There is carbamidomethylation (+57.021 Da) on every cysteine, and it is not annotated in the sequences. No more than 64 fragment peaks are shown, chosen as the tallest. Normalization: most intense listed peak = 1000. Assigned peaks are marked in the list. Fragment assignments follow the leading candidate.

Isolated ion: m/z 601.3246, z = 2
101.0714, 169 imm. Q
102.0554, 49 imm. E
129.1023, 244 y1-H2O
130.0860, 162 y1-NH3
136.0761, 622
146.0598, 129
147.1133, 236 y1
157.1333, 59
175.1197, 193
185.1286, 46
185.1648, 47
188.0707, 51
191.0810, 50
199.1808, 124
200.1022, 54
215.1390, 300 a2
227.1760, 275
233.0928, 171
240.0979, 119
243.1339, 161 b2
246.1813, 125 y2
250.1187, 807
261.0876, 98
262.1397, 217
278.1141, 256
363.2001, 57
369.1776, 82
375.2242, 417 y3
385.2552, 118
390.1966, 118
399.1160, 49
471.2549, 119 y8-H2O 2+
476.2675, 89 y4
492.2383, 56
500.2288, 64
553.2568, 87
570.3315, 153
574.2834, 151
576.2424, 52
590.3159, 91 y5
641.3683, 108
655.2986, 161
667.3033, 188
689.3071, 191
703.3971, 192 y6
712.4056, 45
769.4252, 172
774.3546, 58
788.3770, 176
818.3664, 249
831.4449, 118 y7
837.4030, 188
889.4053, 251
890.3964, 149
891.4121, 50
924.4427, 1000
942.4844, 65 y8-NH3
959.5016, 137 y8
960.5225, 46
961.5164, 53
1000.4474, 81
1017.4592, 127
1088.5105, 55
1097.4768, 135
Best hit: IEQQINTEVK (0.99)
Modifications: none | Elemental formula: C51H88N14O19 | Theoretical neutral mass: 1200.6350 Da | Residues the ladder does not order: I1-E2

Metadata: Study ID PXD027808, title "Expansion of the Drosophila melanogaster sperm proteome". The biological material was derived from Drosophila melanogaster. Sample details: strain: w1118; material: sperm from seminal vesicles; time: 7 days old; medium: cornmeal medium. The digestion used trypsin. MS instrument: Q Exactive.